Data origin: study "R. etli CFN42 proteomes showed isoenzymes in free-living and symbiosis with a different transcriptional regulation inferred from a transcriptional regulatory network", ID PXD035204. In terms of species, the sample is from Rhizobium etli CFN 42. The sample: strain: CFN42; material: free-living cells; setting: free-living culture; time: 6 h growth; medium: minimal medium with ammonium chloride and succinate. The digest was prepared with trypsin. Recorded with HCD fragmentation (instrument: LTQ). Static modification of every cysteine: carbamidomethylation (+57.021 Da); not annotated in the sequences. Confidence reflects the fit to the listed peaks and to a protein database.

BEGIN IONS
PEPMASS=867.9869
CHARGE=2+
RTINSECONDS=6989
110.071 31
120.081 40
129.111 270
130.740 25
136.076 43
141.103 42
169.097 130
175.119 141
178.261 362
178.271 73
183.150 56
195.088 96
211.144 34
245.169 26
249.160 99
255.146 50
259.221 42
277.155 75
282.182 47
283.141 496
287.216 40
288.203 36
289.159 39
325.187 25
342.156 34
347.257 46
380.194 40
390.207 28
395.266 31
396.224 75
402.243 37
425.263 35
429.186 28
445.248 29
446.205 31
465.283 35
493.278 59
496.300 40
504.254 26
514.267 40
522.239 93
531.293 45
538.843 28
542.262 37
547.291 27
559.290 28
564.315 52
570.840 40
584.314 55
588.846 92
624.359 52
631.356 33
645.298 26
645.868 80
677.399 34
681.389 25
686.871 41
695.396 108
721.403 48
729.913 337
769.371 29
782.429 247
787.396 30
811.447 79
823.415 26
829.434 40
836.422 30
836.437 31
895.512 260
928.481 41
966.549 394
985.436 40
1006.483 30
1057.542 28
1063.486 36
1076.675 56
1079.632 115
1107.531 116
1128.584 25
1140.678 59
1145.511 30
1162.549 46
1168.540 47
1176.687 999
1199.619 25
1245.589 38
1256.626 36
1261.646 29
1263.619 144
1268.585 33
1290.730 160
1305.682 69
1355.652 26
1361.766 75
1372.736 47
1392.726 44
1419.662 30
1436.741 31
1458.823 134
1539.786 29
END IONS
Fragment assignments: 110.071 (immonium H), 136.076 (immonium Y), 141.103 (PA-CO internal), 169.097 (PA internal), 175.119 (y1), 183.150 (PI-CO internal), 211.144 (PI internal), 249.160 (a2), 277.155 (b2), 282.182 (PIA internal), 283.141 (PAN internal), 288.203 (y2), 325.187 (NPI internal), 380.194 (PANP internal), 395.266 (PIAL internal), 396.224 (ANPI internal), 425.263 (y3), 445.248 (b4), 446.205 (YPAN internal), 493.278 (PANPI internal), 496.300 (y4), 531.293 (a5), 542.262 (b5-NH3), 559.290 (b5), 564.315 (PANPIA internal), 588.846 (y11++), 624.359 (y5), 645.868 (y12++), 681.389 (y13++), 695.396 (y6), 721.403 (y14-NH3++), 729.913 (y14++), 782.429 (y7), 811.447 (y15++), 895.512 (y8), 966.549 (y9), 1079.632 (y10), 1176.687 (y11), 1290.730 (y12), 1361.766 (y13), 1458.823 (y14)
Peptide matches:
#1 LYPANPIALSAQAHLR, confident
Share of listed intensity explained: 62% | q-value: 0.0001 | From protein: Acetyltransferase protein (RHE_CH02228, Q2K828) | Protein positions: 82-97 | Protein's organism: Rhizobium etli | Stretches of unproven order: none